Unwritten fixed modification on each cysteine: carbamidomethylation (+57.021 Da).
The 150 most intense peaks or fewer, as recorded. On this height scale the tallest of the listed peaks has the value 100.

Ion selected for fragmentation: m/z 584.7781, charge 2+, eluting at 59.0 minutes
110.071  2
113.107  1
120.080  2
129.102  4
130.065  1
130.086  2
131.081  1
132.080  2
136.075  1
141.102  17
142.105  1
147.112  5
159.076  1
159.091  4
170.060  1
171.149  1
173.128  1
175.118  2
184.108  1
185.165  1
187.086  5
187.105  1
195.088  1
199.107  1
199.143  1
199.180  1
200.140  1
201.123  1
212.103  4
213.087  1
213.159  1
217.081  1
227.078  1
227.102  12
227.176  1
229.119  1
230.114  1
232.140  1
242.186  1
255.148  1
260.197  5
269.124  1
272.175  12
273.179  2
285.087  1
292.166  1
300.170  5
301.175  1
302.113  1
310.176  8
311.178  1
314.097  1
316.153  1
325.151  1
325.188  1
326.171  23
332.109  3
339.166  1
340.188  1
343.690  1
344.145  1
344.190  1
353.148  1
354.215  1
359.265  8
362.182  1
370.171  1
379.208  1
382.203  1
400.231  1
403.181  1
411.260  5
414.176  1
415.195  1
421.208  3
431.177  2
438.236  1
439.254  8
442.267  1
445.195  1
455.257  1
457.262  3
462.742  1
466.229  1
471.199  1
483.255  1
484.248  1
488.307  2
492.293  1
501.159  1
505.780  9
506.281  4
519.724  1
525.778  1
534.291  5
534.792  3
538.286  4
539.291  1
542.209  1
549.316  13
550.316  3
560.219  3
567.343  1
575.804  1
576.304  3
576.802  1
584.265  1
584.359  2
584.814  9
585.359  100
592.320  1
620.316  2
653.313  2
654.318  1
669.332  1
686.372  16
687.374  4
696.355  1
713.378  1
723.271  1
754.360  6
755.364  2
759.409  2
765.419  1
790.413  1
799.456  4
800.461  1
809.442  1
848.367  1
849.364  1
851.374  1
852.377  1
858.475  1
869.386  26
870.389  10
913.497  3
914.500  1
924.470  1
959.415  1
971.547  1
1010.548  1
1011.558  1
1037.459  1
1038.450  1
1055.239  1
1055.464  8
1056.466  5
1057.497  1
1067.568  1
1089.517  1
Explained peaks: 147.112 = y1 +K | 310.176 = y2 +Y | 538.286 = y4 +VE | 653.313 = y5 +D | 754.360 = y6 +T | 869.386 = y7 +D | 1055.464 = y8 +W | 300.170 = b2 +LW | 415.195 = b3 +D | 129.102 = y1-H2O | 130.086 = y1-NH3 | 292.166 = y2-H2O | 421.208 = y3-H2O | 851.374 = y7-H2O | 1037.459 = y8-H2O | 519.724 = y8-NH3^2 | 272.175 = a2 | 314.097 = int. DTD-H2O | 332.109 = int. DTD | 344.145 = int. DVE | 431.177 = int. DTDV | 445.195 = int. TDVE | 136.075 = imm Y | 159.091 = imm W | 273.179 = a2+i | 301.175 = b2+i | 311.178 = y2+i | 539.291 = y4+i | 654.318 = y5+i | 755.364 = y6+i | 852.377 = y7-H2O+i | 870.389 = y7+i | 1056.466 = y8+i
Call: LWDTDVEYK
Confidence: 0.99
Theoretical neutral mass: 1167.5448 Da | Precursor error: -2.7 ppm | Matched intensity: 26% | Bonds covered: 7 of 8 | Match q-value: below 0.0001 | Organism: Homo sapiens

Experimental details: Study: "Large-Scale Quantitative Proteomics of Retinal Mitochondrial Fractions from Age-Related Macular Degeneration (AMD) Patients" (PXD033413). Source species: Homo sapiens. Recorded for this sample: material: retinal pigment epithelium, organelle-enriched fraction; clinical group: no AMD (Minnesota Grading System stage 1). The peptides come from proteins digested with trypsin. Run on Orbitrap Fusion Lumos.